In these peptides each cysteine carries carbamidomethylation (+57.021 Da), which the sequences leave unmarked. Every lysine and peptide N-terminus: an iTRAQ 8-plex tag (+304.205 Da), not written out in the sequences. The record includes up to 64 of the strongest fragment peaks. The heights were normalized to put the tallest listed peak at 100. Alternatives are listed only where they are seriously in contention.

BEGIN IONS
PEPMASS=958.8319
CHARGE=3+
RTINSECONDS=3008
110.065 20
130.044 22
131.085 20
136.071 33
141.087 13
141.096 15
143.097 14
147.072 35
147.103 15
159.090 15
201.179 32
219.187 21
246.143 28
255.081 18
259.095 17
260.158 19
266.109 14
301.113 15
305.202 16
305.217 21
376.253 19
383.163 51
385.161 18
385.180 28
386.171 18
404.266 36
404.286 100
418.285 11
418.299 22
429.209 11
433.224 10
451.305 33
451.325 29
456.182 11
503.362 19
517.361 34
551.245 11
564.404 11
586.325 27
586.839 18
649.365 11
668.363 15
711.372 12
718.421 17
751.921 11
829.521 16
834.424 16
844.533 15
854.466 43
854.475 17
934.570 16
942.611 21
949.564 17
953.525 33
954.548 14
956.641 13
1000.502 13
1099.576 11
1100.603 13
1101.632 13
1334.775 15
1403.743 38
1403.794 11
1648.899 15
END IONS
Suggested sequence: VPSEHVFAYSVQNFIQGDEYIQ (strong, 90%)
Chemical formula: C125[13C]7H192N31[15N]O40
Theoretical neutral mass: 2873.4179 Da
Precursor mass error: +19.5 ppm
Matched intensity: 23%
Cleavages seen: 7 of 21
Observed mass: 2873.474 Da
Peak annotations:
m/z 260.158: y2
m/z 404.286: b1
m/z 854.466: b5
m/z 953.525: b6
m/z 1100.603: b7
m/z 586.325: b8²⁺
m/z 711.372: b10²⁺
m/z 1403.743: b10-H2O
m/z 301.113: int QGD
m/z 429.209: int SVQN

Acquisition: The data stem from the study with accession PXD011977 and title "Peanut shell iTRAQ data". The sample material stems from Arachis hypogaea. The peptides come from proteins digested with trypsin. MS used: TripleTOF 5600.